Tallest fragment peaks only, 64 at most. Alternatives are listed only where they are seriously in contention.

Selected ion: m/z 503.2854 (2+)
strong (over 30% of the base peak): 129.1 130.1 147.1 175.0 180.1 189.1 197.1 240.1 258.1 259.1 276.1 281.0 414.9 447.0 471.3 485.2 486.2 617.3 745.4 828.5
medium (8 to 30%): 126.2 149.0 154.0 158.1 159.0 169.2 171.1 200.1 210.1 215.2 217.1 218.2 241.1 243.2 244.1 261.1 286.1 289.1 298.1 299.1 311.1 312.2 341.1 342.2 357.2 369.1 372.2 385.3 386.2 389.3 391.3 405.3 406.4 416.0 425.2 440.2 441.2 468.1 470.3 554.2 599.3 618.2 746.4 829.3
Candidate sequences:
* IM(+15.99)KDILEK (99%)
Modifications: oxidation on M2
Mass error: -1.4 ppm
Explained intensity: 27%
Cleavages seen: 5 of 7
Protein: Heat shock protein HSP 90-alpha (Hsp90aa1, P82995)
Residues: 575-582
Fragment matches: y1-H2O 129.1 | y1 147.1 | b2 261.1 | y2 276.1 | y3-NH3 or b3-NH3 372.2 | y3 or b3 389.3 | y7++ 447.0 | b5-H2O or y5-H2O 599.3 | y5 617.3 | y5 iso1 618.2 | y6 745.4 | y6 iso1 746.4

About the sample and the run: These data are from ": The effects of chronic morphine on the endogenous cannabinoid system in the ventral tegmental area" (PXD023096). Sample: Rattus norvegicus. Recorded for this sample: strain: Sprague Dawley; material: ventral tegmental area tissue; extract: RIPA lysate, SDS-PAGE in-gel trypsin digest. Instrument for these spectra: Orbitrap Fusion Lumos. Fragment m/z values are accurate only to about 0.5.